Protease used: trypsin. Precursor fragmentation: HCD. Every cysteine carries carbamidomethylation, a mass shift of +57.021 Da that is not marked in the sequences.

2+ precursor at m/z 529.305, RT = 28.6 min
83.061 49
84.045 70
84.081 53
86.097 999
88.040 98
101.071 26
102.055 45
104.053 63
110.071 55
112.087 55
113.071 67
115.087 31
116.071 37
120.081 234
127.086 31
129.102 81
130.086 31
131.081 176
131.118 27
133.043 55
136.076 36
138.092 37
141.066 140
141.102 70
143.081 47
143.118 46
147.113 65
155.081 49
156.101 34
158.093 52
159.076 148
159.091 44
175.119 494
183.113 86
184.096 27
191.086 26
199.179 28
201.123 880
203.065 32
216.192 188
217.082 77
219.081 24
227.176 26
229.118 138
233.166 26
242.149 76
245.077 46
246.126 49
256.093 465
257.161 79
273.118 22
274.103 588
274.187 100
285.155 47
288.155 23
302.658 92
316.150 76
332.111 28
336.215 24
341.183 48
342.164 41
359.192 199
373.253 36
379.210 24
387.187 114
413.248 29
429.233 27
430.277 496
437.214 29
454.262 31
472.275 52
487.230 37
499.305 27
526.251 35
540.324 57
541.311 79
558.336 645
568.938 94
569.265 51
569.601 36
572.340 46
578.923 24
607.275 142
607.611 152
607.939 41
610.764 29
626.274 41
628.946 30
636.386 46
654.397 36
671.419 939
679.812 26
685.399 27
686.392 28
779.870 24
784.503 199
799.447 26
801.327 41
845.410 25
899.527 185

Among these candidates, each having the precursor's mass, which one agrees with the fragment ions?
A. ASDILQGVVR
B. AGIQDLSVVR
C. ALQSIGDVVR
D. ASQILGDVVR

Option A.

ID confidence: firm
Fragment matches: imm Q-NH3 (84.045), imm L/I (86.097), imm D (88.040), imm Q (101.071), imm R-NH3 (112.087), a2 (131.081), b2-H2O (141.066), y1-NH3 (158.093), b2 (159.076), y1 (175.119), internal-IL-CO (199.179), internal-DI-CO (201.123), internal-SD (203.065), internal-IL (227.176), internal-DI (229.118), internal-LQ (242.149), b3-H2O (256.093), y2-NH3 (257.161), b3 (274.103), y2 (274.187), internal-QGV (285.155), internal-SDI (316.150), y6++ (336.215), a4 (359.192), y3 (373.253), b4 (387.187), y4-NH3 (413.248), internal-SDIL (429.233), y4 (430.277), y5-NH3 (541.311), y5 (558.336), y6-NH3 (654.397), y6 (671.419), y7 (784.503), y8 (899.527)